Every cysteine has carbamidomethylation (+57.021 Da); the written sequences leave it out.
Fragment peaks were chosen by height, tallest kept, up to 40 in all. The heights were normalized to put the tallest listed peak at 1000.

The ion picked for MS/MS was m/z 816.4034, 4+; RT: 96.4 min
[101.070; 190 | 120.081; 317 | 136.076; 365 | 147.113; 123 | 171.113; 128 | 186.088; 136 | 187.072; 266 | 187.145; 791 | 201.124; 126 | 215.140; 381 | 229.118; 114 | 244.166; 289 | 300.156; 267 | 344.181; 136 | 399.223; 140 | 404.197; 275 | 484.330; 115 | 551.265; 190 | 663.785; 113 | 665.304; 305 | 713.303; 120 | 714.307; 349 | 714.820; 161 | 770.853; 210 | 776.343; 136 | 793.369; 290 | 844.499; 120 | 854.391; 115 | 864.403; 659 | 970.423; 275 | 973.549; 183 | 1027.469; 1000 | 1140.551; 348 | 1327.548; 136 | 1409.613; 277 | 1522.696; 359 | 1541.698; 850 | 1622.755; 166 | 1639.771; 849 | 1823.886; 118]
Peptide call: TIEVQCTDHEDVLVLADALLYAQNFCPK, probability 90%
Modifications: only the fixed ones | Molecular formula: C143H224N36O47S2 | Bond coverage: 15 of 27 | Protein: Cytosol aminopeptidase (S-Lap1, Q9VSM6) | Position in protein: 386-413 | Observed mass: 3261.584 Da | Order not shown by the fragments: T1-I2, V4-V12, L15-A16, D17-L19
Peak identities:
mz,ion
101.070,imm Q
120.081,imm F
136.076,imm Y
147.113,y1
187.072,int AD
187.145,a2
201.124,int EV-CO
215.140,b2
229.118,int EV
244.166,y2
300.156,int LAD
344.181,b3
399.223,int VLAD
404.197,y3
551.265,y4
665.304,y5
714.307,b12++
770.853,b13++
776.343,y6-NH3
793.369,y6
864.403,y7
1027.469,y8
1140.551,y9
1409.613,b12-H2O
1522.696,b13-H2O
1639.771,b14
1823.886,b16

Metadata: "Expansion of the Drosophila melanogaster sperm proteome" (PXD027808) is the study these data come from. Organism of origin: Drosophila melanogaster. Conditions of this sample: strain: w1118; material: sperm from seminal vesicles; time: 7 days old; medium: cornmeal medium. Proteins were digested with trypsin. Recorded on Q Exactive.